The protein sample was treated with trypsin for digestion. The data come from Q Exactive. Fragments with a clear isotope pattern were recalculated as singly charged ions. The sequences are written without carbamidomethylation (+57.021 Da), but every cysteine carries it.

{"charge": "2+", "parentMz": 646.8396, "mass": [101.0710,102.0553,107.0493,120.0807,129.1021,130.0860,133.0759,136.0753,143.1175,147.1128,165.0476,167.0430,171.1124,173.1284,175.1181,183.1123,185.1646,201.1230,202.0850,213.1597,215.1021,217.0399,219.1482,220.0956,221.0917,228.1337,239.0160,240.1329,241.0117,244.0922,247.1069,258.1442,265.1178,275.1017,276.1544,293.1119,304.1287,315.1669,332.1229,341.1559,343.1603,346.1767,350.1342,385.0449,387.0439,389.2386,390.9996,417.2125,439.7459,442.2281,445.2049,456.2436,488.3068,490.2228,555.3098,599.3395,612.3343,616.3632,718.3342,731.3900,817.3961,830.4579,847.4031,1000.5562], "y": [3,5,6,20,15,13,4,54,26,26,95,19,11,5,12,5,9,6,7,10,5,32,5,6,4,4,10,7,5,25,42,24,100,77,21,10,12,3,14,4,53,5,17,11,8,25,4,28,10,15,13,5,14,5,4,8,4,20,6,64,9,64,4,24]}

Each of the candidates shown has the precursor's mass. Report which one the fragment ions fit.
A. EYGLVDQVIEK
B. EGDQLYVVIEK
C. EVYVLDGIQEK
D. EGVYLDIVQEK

(A)

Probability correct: 99%
Peak annotations: 101.0710 Imm-Q, 102.0553 a1, 129.1021 y1-H2O, 130.0860 y1-NH3, 136.0753 Imm-Y, 143.1175 int(GL-CO), 147.1128 y1, 171.1124 int(GL), 185.1646 int(LV-CO), 213.1597 int(LV), 215.1021 int(VD), 221.0917 int(YG), 228.1337 int(QV), 244.0922 int(DQ), 258.1442 y2-H2O, 265.1178 a2, 275.1017 b2-H2O, 276.1544 y2, 293.1119 b2, 332.1229 b3-H2O, 343.1603 int(VDQ), 350.1342 b3, 389.2386 y3, 442.2281 int(VDQV), 445.2049 b4-H2O, 456.2436 int(LVDQ), 488.3068 y4, 599.3395 y5-NH3, 616.3632 y5, 731.3900 y6, 830.4579 y7, 1000.5562 y9